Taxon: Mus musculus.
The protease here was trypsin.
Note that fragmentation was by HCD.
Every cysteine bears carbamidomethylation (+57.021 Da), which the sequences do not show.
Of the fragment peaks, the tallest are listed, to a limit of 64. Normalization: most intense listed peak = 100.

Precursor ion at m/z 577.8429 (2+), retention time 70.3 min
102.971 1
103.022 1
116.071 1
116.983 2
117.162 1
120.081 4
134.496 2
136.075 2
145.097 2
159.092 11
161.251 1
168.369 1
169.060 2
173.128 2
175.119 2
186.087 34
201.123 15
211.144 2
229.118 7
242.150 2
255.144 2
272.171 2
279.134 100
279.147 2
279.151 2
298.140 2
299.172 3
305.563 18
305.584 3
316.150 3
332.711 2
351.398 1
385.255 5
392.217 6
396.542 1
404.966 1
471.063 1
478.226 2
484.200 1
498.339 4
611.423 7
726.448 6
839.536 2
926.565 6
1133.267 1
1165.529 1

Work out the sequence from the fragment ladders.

Precursor m/z 577.8429, charge 2+, neutral mass 1153.671 Da.

Reading from the C-terminal end, the y series starts at water plus a proton (19.018):
y1 175.119: +156.101 = R
y2 272.171: +97.052 = P
y3 385.255: +113.084 = L/I
y4 498.339: +113.084 = L/I
y5 611.423: +113.084 = L/I
y6 726.448: +115.025 = D
y7 839.536: +113.088 = L/I
y8 926.565: +87.029 = S
The last y ion falls 228.11 short of MH+, which corresponds to possibly D + L/I, or E + V (order not shown)

Stepping through the b ions from the N-terminus, beginning from a proton (1.007):
b2 229.118: +228.111 = possibly D + L/I, or E + V, or M + P (order not shown)
b3 316.150: +87.032 = S

What the steps support is [228.111 Da]SLDLLLPR; they leave the rest open. Any L could be I.

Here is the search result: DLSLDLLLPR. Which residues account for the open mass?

228.111: DL, 228.111 by calculation
The peptide's calculated mass is 1153.671 Da.

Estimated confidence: 0.99
Fragment assignments: 201.123 a2, 611.423 y5, 229.118 b2, 726.448 y6, 926.565 y8, 385.255 y3, 498.339 y4, 316.150 b3, 272.171 y2, 298.140 b3-H2O, 839.536 y7, 175.119 y1, 255.144 y2-NH3